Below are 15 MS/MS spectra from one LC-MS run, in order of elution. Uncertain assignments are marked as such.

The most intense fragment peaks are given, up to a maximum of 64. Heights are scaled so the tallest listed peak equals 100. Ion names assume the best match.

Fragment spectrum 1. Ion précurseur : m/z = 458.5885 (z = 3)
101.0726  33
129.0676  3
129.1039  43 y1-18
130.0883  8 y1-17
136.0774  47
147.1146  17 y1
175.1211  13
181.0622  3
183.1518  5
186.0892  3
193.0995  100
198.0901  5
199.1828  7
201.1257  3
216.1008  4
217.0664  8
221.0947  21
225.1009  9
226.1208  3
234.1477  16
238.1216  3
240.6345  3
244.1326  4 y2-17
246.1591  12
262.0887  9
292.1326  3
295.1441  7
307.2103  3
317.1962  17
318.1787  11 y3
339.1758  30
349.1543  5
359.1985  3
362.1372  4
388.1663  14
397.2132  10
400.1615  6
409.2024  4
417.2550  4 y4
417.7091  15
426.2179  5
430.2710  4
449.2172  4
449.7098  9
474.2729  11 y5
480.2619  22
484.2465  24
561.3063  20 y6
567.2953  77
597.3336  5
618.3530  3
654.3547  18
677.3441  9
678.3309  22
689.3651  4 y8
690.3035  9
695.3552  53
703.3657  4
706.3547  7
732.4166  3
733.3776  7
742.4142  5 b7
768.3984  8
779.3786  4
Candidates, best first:
  IKVETNGASGVGNK (confidence 90%)
Matched intensity: 15%
Bonds covered: 7 of 13
Observed mass: 1372.744 Da
Order not shown by the fragments: I1-N6, G12-N13
Another precursor seems to contribute: GYQSYAAR [z=2] - y1 175.1211, b2 221.0947, y2 246.1591, y3 317.1962, b3 349.1543, y4 480.2619, y5 567.2953, y6 695.3552

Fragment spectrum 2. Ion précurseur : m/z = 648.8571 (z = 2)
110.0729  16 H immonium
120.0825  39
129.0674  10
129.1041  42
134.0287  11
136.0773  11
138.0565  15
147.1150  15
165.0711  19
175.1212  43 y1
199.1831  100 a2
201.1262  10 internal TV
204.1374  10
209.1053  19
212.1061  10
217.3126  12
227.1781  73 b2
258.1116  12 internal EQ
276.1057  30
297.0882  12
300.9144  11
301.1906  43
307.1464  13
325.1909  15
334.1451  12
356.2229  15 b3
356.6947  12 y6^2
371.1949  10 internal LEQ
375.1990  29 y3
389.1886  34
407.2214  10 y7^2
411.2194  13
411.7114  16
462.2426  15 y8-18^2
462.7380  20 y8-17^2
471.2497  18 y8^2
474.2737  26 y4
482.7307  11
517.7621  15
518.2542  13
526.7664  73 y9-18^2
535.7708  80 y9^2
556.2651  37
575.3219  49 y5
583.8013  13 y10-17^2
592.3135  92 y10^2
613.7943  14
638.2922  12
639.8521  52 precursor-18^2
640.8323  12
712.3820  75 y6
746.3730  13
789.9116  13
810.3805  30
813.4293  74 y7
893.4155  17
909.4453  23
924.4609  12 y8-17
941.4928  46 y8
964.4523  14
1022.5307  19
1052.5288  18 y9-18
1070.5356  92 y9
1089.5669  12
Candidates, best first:
  ILEQTHTVAER (confidence 99%)
Matched intensity: 62%
Bonds covered: 9 of 10
Observed mass: 1295.700 Da
Order not shown by the fragments: A9-E10
Another precursor seems to contribute: M(+15.99)QLVTASEM(+15.99)QK [z=2] - y1 147.1150, b2 276.1057, b3 389.1886, y5 638.2922, y7 810.3805, y8 909.4453, y9 1022.5307

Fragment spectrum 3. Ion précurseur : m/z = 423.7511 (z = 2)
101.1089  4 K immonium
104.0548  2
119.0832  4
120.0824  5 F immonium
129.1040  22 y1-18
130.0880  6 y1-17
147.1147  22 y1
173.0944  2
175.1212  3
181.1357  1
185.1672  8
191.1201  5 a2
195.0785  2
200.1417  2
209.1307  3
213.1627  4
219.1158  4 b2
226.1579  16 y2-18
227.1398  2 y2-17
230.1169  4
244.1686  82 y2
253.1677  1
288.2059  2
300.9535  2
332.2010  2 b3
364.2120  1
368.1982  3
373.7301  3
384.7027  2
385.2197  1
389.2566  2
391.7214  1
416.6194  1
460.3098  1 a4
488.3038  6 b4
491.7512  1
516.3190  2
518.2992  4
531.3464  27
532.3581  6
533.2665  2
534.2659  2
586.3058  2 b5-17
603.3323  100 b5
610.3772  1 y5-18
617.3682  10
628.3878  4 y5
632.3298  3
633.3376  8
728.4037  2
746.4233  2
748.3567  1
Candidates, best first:
  AFLRDPK (confidence 99%)
Matched intensity: 70%
Bonds covered: 5 of 6
Observed mass: 845.488 Da
Order not shown by the fragments: A1-F2

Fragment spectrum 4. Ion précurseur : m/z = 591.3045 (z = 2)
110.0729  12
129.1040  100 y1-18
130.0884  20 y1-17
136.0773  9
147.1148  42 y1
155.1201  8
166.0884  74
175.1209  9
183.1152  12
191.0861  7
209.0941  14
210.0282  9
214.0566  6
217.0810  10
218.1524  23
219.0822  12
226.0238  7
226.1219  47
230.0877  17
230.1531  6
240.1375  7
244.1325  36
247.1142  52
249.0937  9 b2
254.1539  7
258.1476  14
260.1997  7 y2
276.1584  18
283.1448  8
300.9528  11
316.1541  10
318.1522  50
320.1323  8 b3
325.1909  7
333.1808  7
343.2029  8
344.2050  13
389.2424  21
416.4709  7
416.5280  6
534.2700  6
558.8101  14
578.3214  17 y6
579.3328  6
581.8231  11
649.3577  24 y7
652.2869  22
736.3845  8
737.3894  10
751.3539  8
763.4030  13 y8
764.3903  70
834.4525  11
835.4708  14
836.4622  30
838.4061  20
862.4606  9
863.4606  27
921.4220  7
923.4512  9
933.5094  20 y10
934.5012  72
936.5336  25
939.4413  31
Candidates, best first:
  TM(+15.99)AVNAGSSSLK (confidence 90%)
Matched intensity: 21%
Bonds covered: 7 of 11
Observed mass: 1180.594 Da
Order not shown by the fragments: T1-M2, G7-S10
Another precursor seems to contribute: DKTSVGMMDAK [z=2] - y2 218.1524, b2 244.1325, y3 333.1808, y6 652.2869, y7 751.3539, y9 939.4413

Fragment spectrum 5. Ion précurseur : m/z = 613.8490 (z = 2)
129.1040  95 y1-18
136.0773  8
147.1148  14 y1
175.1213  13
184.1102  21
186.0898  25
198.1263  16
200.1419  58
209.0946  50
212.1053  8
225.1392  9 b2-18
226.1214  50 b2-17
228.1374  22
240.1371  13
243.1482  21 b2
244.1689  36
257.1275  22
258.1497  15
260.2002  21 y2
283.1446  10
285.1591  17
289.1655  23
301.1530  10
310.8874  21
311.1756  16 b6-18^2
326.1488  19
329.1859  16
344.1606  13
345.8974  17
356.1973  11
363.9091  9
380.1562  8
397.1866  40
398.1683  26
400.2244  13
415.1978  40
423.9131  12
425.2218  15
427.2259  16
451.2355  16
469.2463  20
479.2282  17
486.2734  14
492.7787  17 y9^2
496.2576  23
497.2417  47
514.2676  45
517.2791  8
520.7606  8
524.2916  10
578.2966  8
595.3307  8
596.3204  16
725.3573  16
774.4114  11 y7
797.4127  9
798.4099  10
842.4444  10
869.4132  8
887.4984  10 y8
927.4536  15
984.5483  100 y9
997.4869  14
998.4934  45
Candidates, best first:
  NKPLADNVDLK (confidence 99%)
Matched intensity: 27%
Bonds covered: 5 of 10
Observed mass: 1225.683 Da
Order not shown by the fragments: N1-K2, A5-D9

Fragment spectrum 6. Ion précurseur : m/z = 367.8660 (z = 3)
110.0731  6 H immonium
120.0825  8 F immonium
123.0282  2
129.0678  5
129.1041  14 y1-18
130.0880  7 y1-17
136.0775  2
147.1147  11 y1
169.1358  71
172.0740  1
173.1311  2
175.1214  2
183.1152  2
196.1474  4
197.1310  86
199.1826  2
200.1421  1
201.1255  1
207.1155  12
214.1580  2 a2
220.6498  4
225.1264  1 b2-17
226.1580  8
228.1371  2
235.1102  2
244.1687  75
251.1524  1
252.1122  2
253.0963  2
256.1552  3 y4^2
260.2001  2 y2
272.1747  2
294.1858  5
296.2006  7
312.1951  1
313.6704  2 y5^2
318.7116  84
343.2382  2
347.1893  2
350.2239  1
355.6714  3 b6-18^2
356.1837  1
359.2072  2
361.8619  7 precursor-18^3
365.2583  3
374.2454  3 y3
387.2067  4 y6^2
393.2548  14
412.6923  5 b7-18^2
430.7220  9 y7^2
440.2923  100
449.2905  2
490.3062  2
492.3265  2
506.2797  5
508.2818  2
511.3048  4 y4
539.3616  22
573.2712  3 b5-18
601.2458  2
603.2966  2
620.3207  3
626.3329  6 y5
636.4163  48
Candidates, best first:
  QISFDHNLK (confidence 90%)
Matched intensity: 14%
Bonds covered: 7 of 8
Observed mass: 1100.576 Da
Order not shown by the fragments: Q1-I2

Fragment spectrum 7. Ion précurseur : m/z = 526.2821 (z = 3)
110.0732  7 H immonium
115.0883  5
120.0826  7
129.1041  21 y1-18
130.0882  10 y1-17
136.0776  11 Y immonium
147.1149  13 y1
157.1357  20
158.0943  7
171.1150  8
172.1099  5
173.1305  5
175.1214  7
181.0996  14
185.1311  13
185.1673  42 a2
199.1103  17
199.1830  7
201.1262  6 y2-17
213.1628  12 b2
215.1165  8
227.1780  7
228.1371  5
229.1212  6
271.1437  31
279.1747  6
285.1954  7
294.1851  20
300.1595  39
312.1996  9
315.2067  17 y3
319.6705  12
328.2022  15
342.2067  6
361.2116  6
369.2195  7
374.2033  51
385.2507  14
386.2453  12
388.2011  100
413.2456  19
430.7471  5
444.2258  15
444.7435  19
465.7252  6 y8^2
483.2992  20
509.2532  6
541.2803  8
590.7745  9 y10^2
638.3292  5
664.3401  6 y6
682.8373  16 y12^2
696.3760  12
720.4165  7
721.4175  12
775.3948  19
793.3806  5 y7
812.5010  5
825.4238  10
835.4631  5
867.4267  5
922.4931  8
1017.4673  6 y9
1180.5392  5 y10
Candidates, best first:
  VIAIYSHEGYEPAK (confidence 90%)
Matched intensity: 23%
Bonds covered: 8 of 13
Observed mass: 1575.824 Da
Order not shown by the fragments: V1-I2, A3-I4, G9-E11, P12-A13

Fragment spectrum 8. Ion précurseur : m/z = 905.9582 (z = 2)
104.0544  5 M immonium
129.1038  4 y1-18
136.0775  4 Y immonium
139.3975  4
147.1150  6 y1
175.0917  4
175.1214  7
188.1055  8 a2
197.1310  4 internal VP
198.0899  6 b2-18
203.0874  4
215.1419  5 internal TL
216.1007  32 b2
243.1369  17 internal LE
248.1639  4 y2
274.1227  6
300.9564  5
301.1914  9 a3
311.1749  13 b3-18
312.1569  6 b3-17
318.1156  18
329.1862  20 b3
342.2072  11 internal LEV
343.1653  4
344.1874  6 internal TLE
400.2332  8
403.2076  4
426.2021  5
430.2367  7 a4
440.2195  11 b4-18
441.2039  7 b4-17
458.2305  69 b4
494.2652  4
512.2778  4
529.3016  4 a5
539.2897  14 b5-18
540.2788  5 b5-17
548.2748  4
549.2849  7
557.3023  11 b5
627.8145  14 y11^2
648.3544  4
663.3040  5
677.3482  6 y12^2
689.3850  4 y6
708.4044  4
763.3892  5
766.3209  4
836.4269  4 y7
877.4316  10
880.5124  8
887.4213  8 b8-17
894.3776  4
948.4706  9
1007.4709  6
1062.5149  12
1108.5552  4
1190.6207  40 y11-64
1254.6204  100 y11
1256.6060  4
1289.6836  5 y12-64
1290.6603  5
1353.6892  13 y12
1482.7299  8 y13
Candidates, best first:
  NTLEVPSYAM(+15.99)AEQITK (confidence 99%)
Matched intensity: 74%
Bonds covered: 8 of 15
Observed mass: 1809.902 Da
Order not shown by the fragments: N1-T2, P6-A9, A11-I14

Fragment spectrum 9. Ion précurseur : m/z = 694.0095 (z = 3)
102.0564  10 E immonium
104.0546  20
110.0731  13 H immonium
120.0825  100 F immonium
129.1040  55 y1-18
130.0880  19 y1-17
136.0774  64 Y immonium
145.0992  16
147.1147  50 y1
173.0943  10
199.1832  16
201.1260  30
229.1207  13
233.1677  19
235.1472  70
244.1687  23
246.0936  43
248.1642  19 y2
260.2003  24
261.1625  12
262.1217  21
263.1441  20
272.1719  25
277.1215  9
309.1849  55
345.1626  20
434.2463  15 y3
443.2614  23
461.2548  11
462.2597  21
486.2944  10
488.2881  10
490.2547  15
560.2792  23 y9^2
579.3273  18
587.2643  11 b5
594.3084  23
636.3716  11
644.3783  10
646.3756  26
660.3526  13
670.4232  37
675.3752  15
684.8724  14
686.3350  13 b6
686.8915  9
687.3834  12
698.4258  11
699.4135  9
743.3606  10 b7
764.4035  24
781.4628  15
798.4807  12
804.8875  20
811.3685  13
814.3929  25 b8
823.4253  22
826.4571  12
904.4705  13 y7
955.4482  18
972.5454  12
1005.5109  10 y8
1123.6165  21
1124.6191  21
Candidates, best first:
  TNHYAVGAFNTNNLEWTK (confidence 99%)
Matched intensity: 33%
Bonds covered: 10 of 17
Observed mass: 2079.007 Da
Order not shown by the fragments: T1-A5, N12-E15

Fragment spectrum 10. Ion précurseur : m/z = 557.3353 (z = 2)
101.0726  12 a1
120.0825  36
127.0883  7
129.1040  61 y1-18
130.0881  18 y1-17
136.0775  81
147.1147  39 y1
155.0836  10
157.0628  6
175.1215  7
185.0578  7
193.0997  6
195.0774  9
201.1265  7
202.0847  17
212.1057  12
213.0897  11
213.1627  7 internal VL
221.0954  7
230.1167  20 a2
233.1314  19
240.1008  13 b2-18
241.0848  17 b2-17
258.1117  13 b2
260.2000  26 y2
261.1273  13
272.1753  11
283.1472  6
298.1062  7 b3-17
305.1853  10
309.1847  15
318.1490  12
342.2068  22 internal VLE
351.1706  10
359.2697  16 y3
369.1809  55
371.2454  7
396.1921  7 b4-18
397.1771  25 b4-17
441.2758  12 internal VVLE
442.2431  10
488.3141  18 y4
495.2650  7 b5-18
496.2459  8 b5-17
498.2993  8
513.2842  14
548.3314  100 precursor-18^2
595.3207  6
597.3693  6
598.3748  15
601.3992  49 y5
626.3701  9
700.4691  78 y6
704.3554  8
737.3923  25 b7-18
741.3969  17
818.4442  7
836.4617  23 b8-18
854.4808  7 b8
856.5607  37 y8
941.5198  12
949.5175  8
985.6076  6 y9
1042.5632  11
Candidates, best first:
  QEGVVLEVIK (confidence 99%)
Matched intensity: 57%
Bonds covered: 8 of 9
Observed mass: 1112.656 Da
Order not shown by the fragments: G3-V4

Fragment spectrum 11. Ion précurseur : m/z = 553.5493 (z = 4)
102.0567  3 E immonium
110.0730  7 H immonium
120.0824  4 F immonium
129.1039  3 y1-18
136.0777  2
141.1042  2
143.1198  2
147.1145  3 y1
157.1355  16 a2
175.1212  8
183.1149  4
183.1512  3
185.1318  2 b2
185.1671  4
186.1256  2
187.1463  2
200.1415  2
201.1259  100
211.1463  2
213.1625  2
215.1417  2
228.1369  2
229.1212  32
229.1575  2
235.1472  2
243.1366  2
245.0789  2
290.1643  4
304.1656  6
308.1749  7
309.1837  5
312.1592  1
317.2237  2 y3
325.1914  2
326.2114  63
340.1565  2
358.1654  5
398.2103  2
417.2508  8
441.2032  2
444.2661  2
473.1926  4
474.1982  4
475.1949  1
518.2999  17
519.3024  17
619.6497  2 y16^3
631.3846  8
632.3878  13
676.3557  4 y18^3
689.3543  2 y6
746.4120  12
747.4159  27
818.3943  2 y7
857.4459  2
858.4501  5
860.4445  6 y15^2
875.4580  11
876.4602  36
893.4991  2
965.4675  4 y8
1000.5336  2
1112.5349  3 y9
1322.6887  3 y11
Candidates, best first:
  AIGIHPDGKPIFFEEQDGLK (confidence 90%)
Matched intensity: 13%
Bonds covered: 10 of 19
Observed mass: 2210.168 Da
Order not shown by the fragments: A1-I2, G3-I4, P6-K9, P10-I11, E15-D17, G18-L19
Another precursor seems to contribute: DLEDLTLER [z=2] - y1 175.1212, b2 229.1212, y2 304.1656, b3 358.1654, y3 417.2508, b4 473.1926, y4 518.2999, y5 631.3846, y6 746.4120, y7 875.4580

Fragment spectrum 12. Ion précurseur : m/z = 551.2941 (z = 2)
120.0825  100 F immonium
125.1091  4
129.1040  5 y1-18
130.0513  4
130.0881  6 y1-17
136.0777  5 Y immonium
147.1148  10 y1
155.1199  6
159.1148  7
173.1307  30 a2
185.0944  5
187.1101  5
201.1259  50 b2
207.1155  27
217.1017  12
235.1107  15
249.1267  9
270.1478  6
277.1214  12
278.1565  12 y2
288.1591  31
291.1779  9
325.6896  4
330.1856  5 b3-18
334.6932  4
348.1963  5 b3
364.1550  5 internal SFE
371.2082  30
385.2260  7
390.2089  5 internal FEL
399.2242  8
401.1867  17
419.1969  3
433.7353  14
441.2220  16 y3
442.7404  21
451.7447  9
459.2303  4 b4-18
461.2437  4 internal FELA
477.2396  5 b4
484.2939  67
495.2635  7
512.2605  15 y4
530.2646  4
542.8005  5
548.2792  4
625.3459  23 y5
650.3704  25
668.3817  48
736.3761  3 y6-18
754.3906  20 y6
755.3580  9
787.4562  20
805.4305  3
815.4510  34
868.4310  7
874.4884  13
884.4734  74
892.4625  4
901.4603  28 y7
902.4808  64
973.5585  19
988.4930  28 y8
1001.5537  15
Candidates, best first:
  LSFELAYMK (confidence 99%)
Matched intensity: 36%
Bonds covered: 8 of 8
Observed mass: 1100.574 Da
Order not shown by the fragments: none

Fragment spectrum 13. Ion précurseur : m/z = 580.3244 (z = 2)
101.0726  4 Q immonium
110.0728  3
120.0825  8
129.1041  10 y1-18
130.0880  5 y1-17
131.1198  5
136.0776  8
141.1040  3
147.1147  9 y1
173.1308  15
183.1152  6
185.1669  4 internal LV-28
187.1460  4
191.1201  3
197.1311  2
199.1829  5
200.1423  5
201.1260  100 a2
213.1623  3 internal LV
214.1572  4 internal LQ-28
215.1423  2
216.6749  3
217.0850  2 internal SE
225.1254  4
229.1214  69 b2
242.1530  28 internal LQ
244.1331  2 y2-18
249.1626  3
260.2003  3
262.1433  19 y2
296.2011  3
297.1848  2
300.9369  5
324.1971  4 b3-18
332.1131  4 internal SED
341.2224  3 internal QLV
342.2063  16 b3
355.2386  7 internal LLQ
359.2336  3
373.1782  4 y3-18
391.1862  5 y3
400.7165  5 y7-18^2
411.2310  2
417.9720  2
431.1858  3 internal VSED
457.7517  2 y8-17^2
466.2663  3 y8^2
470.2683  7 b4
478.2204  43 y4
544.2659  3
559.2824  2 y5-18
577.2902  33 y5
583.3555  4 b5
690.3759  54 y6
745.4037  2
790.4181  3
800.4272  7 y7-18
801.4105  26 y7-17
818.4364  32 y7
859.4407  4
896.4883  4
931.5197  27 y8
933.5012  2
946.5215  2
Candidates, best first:
  DLLQLVSEDK (confidence 60%)
  DLIQLVSEDK (confidence 35%)
I/L variants: identical fragment masses.
Observed mass: 1158.634 Da

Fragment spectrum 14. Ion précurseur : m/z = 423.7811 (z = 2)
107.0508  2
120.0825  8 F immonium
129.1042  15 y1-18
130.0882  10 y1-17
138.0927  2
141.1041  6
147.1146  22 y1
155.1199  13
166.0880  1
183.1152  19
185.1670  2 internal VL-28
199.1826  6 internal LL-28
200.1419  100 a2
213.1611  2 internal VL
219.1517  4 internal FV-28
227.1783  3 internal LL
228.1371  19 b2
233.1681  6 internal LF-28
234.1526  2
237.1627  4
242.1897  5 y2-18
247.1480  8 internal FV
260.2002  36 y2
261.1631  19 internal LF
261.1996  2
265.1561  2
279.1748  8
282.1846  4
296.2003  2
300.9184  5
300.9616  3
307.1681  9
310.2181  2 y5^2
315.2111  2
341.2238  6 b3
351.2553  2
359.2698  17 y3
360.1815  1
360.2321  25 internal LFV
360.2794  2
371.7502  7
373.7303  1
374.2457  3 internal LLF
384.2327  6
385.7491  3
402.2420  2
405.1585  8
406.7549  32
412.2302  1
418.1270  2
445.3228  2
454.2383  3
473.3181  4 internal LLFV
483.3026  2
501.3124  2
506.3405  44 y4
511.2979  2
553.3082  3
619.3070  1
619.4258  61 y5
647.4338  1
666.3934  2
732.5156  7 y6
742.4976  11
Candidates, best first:
  NLLFVLK (confidence 99%)
Matched intensity: 70%
Bonds covered: 6 of 6
Observed mass: 845.548 Da
Order not shown by the fragments: none

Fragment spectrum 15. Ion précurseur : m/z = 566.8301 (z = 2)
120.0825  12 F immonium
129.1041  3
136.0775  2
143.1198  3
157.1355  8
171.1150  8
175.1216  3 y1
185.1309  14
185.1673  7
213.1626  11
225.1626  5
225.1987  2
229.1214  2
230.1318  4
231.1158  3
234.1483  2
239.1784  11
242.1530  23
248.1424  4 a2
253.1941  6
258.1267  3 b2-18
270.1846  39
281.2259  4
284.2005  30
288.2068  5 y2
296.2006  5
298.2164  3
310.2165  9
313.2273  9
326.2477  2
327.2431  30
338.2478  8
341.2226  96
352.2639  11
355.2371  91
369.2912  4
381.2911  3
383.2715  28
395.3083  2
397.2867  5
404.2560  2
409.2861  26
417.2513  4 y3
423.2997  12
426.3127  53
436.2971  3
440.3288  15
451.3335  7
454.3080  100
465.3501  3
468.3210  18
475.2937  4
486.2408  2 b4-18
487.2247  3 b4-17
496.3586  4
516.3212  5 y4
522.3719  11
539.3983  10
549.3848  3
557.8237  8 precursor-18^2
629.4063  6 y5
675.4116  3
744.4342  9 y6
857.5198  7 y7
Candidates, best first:
  QFLDLVEIR (confidence 90%)
Matched intensity: 9%
Bonds covered: 7 of 8
Observed mass: 1131.646 Da
Order not shown by the fragments: Q1-F2

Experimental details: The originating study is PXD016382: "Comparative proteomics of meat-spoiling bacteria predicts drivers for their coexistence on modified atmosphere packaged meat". Sample details: material: bacterial cells; medium: meat simulation medium; time: exponential growth phase. Digestion was done with trypsin. Spectra were recorded on Q Exactive HF-X using HCD fragmentation.